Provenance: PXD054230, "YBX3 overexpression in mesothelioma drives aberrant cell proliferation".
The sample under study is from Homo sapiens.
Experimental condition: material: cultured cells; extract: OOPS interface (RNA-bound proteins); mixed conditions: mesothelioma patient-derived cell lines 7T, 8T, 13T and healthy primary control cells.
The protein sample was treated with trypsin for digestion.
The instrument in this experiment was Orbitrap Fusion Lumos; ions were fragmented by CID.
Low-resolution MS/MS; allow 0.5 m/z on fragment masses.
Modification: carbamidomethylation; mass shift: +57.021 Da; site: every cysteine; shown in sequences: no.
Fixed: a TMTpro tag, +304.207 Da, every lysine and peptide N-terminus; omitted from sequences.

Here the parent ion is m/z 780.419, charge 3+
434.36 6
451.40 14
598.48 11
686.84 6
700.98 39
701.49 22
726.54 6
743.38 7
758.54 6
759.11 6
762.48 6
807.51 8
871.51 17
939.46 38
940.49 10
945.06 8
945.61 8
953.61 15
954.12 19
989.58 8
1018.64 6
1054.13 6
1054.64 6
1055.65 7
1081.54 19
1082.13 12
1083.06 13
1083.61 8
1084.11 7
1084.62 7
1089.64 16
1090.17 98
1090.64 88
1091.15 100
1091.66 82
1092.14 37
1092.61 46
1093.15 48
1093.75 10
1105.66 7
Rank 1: none found